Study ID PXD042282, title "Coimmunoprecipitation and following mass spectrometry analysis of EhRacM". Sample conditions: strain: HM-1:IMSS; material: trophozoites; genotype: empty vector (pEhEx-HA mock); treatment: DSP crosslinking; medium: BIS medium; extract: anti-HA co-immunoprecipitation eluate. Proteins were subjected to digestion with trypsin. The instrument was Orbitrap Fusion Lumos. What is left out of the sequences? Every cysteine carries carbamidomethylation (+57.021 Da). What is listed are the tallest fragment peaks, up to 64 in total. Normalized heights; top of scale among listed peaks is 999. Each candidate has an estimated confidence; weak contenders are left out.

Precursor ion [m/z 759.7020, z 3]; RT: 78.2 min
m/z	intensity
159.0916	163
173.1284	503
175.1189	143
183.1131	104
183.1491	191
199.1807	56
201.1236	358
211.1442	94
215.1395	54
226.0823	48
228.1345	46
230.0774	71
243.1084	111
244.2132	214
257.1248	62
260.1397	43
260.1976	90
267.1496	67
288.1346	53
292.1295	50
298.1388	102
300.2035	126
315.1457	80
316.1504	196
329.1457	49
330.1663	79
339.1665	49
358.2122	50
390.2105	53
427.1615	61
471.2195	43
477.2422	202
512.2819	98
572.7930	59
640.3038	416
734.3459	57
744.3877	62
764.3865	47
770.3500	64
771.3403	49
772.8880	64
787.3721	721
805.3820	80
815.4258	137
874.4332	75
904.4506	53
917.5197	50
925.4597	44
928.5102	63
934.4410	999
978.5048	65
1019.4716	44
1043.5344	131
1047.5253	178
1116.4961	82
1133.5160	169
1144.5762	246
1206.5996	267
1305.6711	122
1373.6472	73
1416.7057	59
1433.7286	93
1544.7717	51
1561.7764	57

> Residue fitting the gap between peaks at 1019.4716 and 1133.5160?
The gap comes to 114.0444. The residue that fits is asparagine (N), residue mass 114.0429.

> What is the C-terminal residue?
Arginine, symbol R.

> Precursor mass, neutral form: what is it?
Take the m/z, subtract 1.00728, multiply what remains by 3, and you get 2276.084 Da.

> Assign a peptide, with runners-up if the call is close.
SLNQGYAAVDNPLFFYSNTR
Confidence: 99%
Lower-ranked matches: none

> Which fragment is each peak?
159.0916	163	n/a
173.1284	503	a2
175.1189	143	y1
183.1131	104	b2-H2O
183.1491	191	internal PL-CO
199.1807	56	n/a
201.1236	358	b2
211.1442	94	internal PL
215.1395	54	n/a
226.0823	48	n/a
228.1345	46	internal LN
230.0774	71	internal DN
243.1084	111	internal NQ
244.2132	214	n/a
257.1248	62	n/a
260.1397	43	n/a
260.1976	90	n/a
267.1496	67	n/a
288.1346	53	n/a
292.1295	50	internal GYA
298.1388	102	b3-NH3
300.2035	126	n/a
315.1457	80	n/a
316.1504	196	n/a
329.1457	49	internal VDN
330.1663	79	n/a
339.1665	49	n/a
358.2122	50	internal PLF
390.2105	53	y3
427.1615	61	n/a
471.2195	43	n/a
477.2422	202	y4
512.2819	98	n/a
572.7930	59	y9²⁺
640.3038	416	y5
734.3459	57	b7
744.3877	62	n/a
764.3865	47	n/a
770.3500	64	y6-NH3
771.3403	49	n/a
772.8880	64	n/a
787.3721	721	y6
805.3820	80	b8
815.4258	137	n/a
874.4332	75	n/a
904.4506	53	b9
917.5197	50	n/a
925.4597	44	n/a
928.5102	63	n/a
934.4410	999	y7
978.5048	65	n/a
1019.4716	44	b10
1043.5344	131	n/a
1047.5253	178	y8
1116.4961	82	b11-NH3
1133.5160	169	b11
1144.5762	246	y9
1206.5996	267	n/a
1305.6711	122	n/a
1373.6472	73	y11
1416.7057	59	n/a
1433.7286	93	n/a
1544.7717	51	n/a
1561.7764	57	n/a

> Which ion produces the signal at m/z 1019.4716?
mz=1019.4716; ion=b10; description=the first 10 residues (SLNQGYAAVD), charge 1+

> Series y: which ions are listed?
y1, y3, y4, y5, y6, y7, y8, y9 and y11.

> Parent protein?
proton-translocating NAD(P)(+) transhydrogenase (EHI_055400, B1N4I3), residues 505 to 524; the same sequence is also encoded elsewhere (other genes: 1).

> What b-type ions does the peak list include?
b2, b7, b8, b9, b10 and b11.